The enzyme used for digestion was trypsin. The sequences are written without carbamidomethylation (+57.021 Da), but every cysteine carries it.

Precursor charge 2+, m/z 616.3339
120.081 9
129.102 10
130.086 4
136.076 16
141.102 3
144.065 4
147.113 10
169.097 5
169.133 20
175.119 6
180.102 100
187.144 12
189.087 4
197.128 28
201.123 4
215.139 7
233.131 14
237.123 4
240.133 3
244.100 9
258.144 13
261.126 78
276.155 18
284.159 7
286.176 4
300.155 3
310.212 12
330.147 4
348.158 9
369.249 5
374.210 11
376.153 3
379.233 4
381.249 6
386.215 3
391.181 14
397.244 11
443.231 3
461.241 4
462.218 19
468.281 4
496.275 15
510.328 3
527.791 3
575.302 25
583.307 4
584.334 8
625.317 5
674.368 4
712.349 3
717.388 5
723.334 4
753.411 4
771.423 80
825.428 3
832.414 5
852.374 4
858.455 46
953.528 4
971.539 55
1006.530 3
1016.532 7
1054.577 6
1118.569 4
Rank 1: IM[+15.9949]LSPVLAN[+0.9840]EK (confidence 0.99)
Elemental formula: C54H94N12O18S; Precursor mass error: +0.2 ppm; Matched intensity: 67%; Residues whose order the peaks leave open: none
Assigned peaks: 771.423: y7 | 261.126: b2 | 971.539: y9 | 858.455: y8 | 197.128: b2-CH4SO | 575.302: y5 | 462.218: y4 | 276.155: y2 | 496.275: int(PVLAN[+0.9840]) | 391.181: y3 | 233.131: a2 | 258.144: y2-H2O | 310.212: b3-CH4SO | 374.210: b3 | 397.244: b4-CH4SO | 129.102: y1-H2O | 147.113: y1 | 348.158: int(M[+15.9949]LS) | 584.334: prec-CH4SO++ | 284.159: int(SPV) | 1054.577: y10-CH4SO | 381.249: int(PVLA) | 625.317: int(PVLAN[+0.9840]E) | 953.528: y9-H2O | 201.123: int(LS) | 1118.569: y10 | 461.241: b4 | 130.086: y1-NH3 | 753.411: y7-H2O | 674.368: y6 | 330.147: int(M[+15.9949]LS-H2O) | 300.155: int(LAN[+0.9840]) | 386.215: y7++ | 443.231: b4-H2O